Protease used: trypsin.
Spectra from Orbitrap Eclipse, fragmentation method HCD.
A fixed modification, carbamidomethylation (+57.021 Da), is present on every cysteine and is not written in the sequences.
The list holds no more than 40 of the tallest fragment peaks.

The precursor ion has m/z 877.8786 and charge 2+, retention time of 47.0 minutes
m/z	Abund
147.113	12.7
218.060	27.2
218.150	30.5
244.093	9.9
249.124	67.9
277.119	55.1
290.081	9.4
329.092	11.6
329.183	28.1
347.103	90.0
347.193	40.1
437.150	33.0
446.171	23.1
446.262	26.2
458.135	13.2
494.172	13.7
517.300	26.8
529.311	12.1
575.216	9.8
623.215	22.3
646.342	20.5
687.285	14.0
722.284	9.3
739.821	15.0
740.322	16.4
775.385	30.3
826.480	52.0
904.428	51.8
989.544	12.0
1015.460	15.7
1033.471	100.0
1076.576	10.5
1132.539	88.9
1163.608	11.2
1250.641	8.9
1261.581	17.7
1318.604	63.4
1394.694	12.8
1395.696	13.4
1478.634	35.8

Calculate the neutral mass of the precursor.
By the relation M = (m/z − 1.00728) × 2, M is 1753.743 Da.

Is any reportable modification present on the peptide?
Modifications to report: none.

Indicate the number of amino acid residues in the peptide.
Number of residues: 15.

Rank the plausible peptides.
FECGEVEEEEAVEAK
Match probability: 99%
Also possible: -

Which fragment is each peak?
y1+ (147.113) | CG internal (218.060) | y2+ (218.150) | a2+ (249.124) | b2+ (277.119) | EC internal (290.081) | ECG-H2O internal (329.092) | y3-H2O+ (329.183) | ECG internal (347.103) | y3+ (347.193) | b3+ (437.150) | CGEV internal (446.171) | y4+ (446.262) | b4+ (494.172) | y5+ (517.300) | b5+ (623.215) | y6+ (646.342) | b6+ (722.284) | y13++ (739.821) | y13++ 13C (740.322) | y7+ (775.385) | y8+ (904.428) | y9-H2O+ (1015.460) | y9+ (1033.471) | y10+ (1132.539) | y11+ (1261.581) | y12+ (1318.604) | y13+ (1478.634)
Apparently also in the isolation window: SSSVGSSSSYPISPAVSR/2 at m/z 877.93, with y5+ (529.311) | y8+ (826.480) | y9+ (989.544) | y10+ (1076.576) | y11+ (1163.608) | y12+ (1250.641) | y14+ (1394.694)